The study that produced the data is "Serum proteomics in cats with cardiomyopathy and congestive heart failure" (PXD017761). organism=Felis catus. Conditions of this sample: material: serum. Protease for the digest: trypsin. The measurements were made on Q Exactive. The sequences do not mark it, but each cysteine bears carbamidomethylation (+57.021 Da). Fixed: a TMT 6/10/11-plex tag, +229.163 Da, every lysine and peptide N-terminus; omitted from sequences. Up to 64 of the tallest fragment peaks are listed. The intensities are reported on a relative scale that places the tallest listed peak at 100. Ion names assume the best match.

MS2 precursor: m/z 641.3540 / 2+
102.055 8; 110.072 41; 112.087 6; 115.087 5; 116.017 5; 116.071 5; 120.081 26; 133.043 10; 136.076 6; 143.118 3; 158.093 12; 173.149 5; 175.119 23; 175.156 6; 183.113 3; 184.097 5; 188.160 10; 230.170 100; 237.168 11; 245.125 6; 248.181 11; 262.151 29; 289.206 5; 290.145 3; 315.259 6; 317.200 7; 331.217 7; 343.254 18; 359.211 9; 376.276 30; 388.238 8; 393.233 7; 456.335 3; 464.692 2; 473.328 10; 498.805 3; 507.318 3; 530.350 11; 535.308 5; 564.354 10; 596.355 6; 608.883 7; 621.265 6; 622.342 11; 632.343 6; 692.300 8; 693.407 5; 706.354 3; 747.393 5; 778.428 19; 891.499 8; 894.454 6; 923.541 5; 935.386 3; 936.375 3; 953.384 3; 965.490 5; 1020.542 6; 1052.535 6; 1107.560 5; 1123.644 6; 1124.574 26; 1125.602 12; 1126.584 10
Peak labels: 230.170 -> whole tag, 262.151 -> y2, 120.081 -> immonium F, 175.119 -> y1, 778.428 -> b6, 158.093 -> y1-NH3, 622.342 -> b4, 102.055 -> immonium E, 388.238 -> b2, 891.499 -> b7, 317.200 -> b1, 632.343 -> parent-H2O^2, 1020.542 -> b8, 894.454 -> y8, 112.087 -> immonium R-NH3, 245.125 -> y2-NH3, 965.490 -> y9, 535.308 -> b3, 747.393 -> y7, 289.206 -> a1, 507.318 -> a3
Assignment: SAFSVGLESR
Chance of being right: 99%
Formula: C53[13C]4H93N14[15N]O18 | Monoisotopic mass: 1280.6928 Da | Mass error: +0.5 ppm | Explained intensity: 46% | Cleavages seen: 8 of 9 | Precursor neutral mass: 1280.693 Da